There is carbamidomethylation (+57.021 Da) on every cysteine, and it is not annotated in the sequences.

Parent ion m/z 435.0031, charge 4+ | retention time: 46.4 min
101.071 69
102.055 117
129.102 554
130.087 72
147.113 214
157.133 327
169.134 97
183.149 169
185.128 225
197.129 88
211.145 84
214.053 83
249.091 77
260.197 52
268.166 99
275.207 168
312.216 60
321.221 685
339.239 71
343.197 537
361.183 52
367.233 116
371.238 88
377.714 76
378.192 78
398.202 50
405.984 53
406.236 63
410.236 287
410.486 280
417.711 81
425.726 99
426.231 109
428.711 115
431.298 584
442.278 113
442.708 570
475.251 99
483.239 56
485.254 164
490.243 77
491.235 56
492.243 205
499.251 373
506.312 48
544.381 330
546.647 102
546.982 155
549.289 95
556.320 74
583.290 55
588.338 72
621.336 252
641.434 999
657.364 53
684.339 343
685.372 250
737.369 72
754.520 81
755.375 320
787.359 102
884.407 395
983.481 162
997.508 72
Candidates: {"VPGDKQTGAEIPLGVKK": 0.99}
Modified residues: none | Chemical formula: C77H133N21O24 | Calculated monoisotopic mass: 1735.9832 Da | Matched intensity: 49% | Bond coverage: 10 of 16 | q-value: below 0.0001 | Precursor neutral mass: 1735.983 Da | Order taken from the database: G3-T7, G8-A9, G14-V15
Fragment assignments: y1 147.113 | y2 275.207 | y4 431.298 | y5 544.381 | y6 641.434 | y6^2+ 321.221 | y7 754.520 | y8^2+ 442.278 | y10^2+ 506.312 | y16^3+ 546.647 | y16^4+ 410.236 | b2 197.129 | b10 983.481 | b10^2+ 492.243 | y1-H2O 129.102 | y1-NH3 130.087 | b10-H2O^2+ 483.239 | a2 169.134 | int PLG 268.166 | int PLGV 367.233 | int PGDK 398.202 | immonium Q 101.071 | immonium E 102.055 | y16^4+ M+1 410.486 | y16^3+ M+1 546.982

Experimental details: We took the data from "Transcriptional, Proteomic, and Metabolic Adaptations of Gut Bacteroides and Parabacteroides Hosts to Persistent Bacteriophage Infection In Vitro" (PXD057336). Protease: trypsin. Spectra from Orbitrap Exploris 480, fragmentation method HCD.